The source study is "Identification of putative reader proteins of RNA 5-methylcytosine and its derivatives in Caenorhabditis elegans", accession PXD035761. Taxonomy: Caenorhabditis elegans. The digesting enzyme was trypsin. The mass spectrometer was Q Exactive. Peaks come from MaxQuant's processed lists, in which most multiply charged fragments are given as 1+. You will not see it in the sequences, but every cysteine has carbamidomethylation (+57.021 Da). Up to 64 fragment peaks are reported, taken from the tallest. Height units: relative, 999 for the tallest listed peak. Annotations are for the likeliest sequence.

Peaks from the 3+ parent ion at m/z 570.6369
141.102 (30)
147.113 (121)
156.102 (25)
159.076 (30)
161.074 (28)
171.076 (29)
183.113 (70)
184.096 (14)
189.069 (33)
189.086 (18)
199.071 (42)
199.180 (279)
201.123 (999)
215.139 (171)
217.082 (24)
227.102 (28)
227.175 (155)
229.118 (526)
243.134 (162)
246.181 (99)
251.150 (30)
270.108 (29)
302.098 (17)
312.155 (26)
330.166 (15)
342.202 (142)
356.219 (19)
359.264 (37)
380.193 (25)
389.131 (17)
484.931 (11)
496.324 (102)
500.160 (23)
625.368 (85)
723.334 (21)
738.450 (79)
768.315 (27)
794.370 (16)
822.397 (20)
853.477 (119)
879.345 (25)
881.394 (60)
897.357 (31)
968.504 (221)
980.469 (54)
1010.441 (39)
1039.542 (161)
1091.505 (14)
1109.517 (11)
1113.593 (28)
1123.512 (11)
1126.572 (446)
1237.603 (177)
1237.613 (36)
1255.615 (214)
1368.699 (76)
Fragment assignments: y_1 at 147.113 | internal SA at 159.076 | internal ES-CO at 189.086 | internal ES-H2O at 199.071 | internal LL-CO at 199.180 | a_2 at 201.123 | internal LE-CO at 215.139 | internal ES at 217.082 | internal LL at 227.175 | b_2 at 229.118 | internal LE at 243.134 | y_2 at 246.181 | internal HI at 251.150 | internal ADD at 302.098 | internal LES-H2O at 312.155 | internal LES at 330.166 | b_3 at 342.202 | internal LLE at 356.219 | y_3 at 359.264 | internal LEH at 380.193 | internal SADD at 389.131 | y_4 at 496.324 | y_5 at 625.368 | y_6 at 738.450 | y_7 at 853.477 | y_8 at 968.504 | y_9 at 1039.542 | y_10 at 1126.572 | y_11-H2O at 1237.603 | y_11 at 1255.615 | y_12 at 1368.699
Match: DLLLESADDLEHIVK
Estimated probability: 0.99
Could also be: n/a
Mods: none; Molecular formula: C75H124N18O27; Theoretical neutral mass: 1708.8883 Da; Error: +0.3 ppm; Cleavages seen: 13 of 14; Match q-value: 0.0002; Protein match: Mediator of RNA polymerase II transcription subunit 4 (mdt-4, Q23523); Position in protein: 11-25; Measured neutral mass: 1708.889 Da; Order taken from the database: D1-L2